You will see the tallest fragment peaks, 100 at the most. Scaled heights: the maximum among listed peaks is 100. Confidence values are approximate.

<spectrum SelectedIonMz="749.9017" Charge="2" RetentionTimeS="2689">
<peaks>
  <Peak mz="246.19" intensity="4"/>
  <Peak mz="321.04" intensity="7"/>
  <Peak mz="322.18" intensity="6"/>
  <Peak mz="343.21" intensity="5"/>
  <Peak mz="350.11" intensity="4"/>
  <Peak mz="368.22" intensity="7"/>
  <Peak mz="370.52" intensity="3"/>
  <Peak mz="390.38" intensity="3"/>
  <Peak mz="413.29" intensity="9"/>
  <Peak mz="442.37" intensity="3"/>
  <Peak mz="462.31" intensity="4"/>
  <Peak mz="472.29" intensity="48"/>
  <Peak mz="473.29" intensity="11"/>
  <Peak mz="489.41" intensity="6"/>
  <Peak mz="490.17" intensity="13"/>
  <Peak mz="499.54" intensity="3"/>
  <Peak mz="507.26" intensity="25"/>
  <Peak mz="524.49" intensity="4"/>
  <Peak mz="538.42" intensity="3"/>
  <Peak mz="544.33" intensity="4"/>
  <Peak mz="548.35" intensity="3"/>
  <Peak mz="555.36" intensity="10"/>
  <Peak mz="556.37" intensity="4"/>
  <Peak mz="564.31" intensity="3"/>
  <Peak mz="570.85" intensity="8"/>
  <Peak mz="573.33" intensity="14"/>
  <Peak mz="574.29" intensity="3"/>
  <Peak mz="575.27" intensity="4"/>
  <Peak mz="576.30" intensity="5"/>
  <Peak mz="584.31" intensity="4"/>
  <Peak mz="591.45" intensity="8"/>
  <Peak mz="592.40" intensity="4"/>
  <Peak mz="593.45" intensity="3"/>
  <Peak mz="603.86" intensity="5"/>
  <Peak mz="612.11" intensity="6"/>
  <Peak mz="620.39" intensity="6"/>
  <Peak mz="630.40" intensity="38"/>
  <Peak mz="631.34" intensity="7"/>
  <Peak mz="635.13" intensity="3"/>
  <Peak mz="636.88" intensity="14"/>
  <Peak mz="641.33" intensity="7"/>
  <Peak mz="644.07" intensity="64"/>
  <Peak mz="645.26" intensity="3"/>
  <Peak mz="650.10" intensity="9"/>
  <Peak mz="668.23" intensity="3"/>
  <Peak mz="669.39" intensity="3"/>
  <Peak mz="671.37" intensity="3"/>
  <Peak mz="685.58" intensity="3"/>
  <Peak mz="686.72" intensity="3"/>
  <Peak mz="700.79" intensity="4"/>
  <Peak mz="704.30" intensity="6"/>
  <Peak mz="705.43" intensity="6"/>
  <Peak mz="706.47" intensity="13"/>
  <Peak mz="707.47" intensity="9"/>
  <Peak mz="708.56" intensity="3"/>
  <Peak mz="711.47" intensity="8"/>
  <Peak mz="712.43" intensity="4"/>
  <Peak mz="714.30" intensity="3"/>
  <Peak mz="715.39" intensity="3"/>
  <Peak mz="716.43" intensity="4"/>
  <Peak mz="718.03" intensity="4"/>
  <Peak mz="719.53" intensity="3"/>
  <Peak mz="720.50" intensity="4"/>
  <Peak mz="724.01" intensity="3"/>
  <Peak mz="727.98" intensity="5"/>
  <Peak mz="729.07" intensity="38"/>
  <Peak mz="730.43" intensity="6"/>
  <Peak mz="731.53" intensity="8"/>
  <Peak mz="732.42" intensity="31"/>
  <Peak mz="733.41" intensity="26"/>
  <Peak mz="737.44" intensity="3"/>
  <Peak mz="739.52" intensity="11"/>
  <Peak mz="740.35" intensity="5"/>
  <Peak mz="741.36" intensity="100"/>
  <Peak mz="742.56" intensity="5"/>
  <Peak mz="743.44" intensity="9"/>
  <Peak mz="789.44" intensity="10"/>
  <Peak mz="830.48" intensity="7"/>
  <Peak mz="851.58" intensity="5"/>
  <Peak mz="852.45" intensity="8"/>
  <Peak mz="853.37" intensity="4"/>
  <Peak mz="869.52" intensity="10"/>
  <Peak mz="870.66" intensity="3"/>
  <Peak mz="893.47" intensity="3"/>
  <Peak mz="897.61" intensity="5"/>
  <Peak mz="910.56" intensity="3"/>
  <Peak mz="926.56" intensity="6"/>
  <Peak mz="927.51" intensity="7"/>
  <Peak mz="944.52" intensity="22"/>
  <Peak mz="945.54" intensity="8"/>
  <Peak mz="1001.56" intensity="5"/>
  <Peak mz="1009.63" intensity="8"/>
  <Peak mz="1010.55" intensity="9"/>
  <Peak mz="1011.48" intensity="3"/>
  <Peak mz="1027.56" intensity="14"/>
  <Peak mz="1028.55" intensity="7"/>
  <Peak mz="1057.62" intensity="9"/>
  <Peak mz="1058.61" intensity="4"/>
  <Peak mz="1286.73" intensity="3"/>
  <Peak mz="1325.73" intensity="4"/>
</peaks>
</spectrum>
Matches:
* AELQINSLGTPEAR [0.99]
Molecular formula: C63H107N19O23; Mass error: +6.8 ppm; Share of listed intensity explained: 43%; Bond coverage: 9 of 13
Peak identities: 246.19 y2, 442.37 b4, 472.29 y4, 473.29 y4 isotope, 538.42 b5-NH3, 555.36 b5, 573.33 y5, 574.29 y5 isotope, 630.40 y6, 631.34 y6 isotope, 650.10 y12++, 741.36 prec-H2O++, 743.44 y7, 830.48 y8, 851.58 b8-H2O, 852.45 b8-NH3, 853.37 b8-NH3 isotope, 869.52 b8, 870.66 b8 isotope, 927.51 y9-NH3, 944.52 y9, 945.54 y9 isotope, 1009.63 b10-H2O, 1010.55 b10-NH3, 1011.48 b10-NH3 isotope, 1027.56 b10, 1028.55 b10 isotope, 1057.62 y10, 1058.61 y10 isotope

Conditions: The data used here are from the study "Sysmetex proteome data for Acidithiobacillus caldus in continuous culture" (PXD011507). This sample is of Acidithiobacillus caldus origin. The sample: strain: DSM 8584; genome: GCF_000175575.2; setting: axenic continuous culture, 38 °C; medium: Mackintosh basal salt medium with 5 mM potassium tetrathionate, pH 2.0. Cleavage enzyme: trypsin. Measured on LTQ Orbitrap Elite (CID). MS2 resolution: low (0.5 m/z tolerance).